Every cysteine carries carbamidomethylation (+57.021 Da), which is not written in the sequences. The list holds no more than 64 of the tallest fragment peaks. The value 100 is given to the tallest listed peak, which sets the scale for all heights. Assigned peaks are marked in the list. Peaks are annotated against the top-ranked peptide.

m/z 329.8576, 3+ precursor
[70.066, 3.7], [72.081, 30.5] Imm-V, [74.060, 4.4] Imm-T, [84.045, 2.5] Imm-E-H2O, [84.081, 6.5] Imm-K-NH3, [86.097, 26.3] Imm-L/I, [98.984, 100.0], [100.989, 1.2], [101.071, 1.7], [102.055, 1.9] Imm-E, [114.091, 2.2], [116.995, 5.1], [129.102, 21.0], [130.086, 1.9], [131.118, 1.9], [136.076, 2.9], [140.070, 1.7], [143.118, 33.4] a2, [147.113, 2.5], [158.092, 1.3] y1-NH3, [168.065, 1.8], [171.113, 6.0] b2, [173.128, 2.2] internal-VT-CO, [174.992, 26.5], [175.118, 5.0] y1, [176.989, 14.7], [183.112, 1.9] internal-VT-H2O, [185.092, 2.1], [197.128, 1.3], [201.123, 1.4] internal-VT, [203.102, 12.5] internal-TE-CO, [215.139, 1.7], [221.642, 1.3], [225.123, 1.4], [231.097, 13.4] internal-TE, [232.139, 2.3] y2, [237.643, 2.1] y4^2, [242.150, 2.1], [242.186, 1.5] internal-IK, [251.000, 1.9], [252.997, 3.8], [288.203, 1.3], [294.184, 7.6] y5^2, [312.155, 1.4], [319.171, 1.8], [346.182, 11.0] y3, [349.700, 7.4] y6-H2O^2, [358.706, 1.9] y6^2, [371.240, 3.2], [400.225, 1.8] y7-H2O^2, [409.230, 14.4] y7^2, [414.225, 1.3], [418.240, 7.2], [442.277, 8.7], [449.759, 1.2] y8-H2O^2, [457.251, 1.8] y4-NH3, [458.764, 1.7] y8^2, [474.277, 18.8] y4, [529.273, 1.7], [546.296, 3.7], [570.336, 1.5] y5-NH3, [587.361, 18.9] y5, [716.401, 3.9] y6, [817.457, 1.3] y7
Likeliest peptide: AVTEIKNGR
Probability correct: 0.99
Bonds covered: 8 of 8 | Residues the ladder does not order: none

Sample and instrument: Seawater sequentially filtered (10, 3, 0.2 µm); 0.2 µm filter proteins extracted, TCA precipitated, SDS-PAGE separated into 20 gel slices, in-gel trypsin digestion; label-free LC-MS/MS on Q Exactive. Sample conditions: organism: bacterioplankton community (unclassified bacteria); material: seawater, 0.2-3 µm filter fraction (free-living bacteria); setting: coastal North Sea, 1 m depth, spring phytoplankton bloom; time: sampling day 7; time of day: 9 pm (late); fraction: gel slice 19. enzyme=trypsin. These are HCD spectra acquired on Q Exactive.